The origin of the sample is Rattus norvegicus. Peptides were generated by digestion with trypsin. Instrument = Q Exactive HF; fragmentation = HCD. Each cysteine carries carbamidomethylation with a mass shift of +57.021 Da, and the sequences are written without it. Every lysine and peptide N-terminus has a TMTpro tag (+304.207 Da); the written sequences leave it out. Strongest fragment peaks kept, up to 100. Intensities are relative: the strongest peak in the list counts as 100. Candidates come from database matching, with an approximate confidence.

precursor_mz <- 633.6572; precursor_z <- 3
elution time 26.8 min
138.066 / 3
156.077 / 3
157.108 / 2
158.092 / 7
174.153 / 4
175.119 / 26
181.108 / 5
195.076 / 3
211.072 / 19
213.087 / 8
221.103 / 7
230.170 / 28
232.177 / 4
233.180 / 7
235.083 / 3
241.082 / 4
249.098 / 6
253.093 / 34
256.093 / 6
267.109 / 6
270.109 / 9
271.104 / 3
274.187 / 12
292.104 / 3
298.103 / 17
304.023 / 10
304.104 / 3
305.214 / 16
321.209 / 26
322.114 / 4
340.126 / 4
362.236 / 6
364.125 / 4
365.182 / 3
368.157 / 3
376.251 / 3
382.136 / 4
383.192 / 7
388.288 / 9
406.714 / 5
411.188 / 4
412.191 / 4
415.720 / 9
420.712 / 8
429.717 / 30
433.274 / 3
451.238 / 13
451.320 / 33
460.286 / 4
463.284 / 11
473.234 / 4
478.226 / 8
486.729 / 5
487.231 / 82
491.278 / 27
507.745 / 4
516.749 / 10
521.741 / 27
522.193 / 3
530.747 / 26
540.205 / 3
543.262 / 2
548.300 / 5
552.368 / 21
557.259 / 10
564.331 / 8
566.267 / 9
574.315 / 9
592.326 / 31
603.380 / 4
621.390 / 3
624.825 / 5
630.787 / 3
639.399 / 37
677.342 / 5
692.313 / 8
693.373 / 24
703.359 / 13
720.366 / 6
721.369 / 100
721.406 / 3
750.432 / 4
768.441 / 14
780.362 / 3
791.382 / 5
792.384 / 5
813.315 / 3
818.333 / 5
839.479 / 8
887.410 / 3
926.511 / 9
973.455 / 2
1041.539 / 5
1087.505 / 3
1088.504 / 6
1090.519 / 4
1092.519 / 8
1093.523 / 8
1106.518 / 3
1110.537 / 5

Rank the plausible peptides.
GETEHDSAESTK
Reliability: very strong

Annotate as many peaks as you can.
721.369: b4; 487.231: b6(2+); 639.399: y3; 253.093: internal HD; 451.320: y1; 592.326: b3; 429.717: b5(2+); 521.741: b7-18(2+); 491.278: b2; 530.747: b7(2+); 693.373: a4; 552.368: y2; 305.214: whole tag; 768.441: y4; 703.359: b4-18; 463.284: a2; 557.259: b8-18(2+); 566.267: b8(2+); 574.315: b3-18; 926.511: y6; 839.479: y5; 564.331: a3; 420.712: b5-18(2+); 478.226: b6-18(2+); 362.236: b1; 249.098: internal EH-18; 267.109: internal EH; 1041.539: y7; 750.432: y4-18; 382.136: internal EHD; 322.114: internal HDS-18; 340.126: internal HDS; 364.125: internal EHD-18; 630.787: b9(2+); 368.157: internal TEH; 621.390: y3-18; 973.455: b6

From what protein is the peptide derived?
Na(+)/H(+) exchange regulatory cofactor NHE-RF3 (Pdzk1, Q9JJ40), residues 486 to 497.

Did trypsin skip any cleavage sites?
No, none.